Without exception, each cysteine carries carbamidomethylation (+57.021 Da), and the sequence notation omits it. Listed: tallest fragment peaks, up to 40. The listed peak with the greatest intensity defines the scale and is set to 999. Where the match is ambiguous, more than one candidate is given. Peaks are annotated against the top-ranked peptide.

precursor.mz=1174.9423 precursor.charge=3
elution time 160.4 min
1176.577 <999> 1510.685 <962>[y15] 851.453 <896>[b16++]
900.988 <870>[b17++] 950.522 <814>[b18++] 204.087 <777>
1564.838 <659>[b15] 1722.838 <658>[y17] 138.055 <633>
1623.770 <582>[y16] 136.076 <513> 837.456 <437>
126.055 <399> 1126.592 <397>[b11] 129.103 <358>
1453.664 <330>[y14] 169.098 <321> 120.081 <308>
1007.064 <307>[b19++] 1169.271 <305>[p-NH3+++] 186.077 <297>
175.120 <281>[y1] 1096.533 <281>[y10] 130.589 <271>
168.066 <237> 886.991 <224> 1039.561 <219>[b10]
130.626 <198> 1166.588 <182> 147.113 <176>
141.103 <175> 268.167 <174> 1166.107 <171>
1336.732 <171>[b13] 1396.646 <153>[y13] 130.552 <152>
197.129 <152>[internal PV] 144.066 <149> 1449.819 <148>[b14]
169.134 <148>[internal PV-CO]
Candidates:
* TERPVNSAALSPILDHVVLGGGQDAMEVTTTSTR (90%)
PTMs: none; Chemical formula: C148H248N44O53S; Error: +7.6 ppm; Cleavages seen: 13 of 33; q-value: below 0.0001; Source protein: Eukaryotic translation initiation factor 3 subunit I (Q1HPW4); Position in protein: 229-262; Measured neutral mass: 3521.805 Da

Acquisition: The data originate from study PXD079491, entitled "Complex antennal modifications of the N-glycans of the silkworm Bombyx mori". The sample material stems from Bombyx mori. The sample: extract: HILIC glycopeptide enrichment, trypsin in-solution digest. Digest: trypsin. Note that the data were acquired on Q Exactive HF with HCD fragmentation.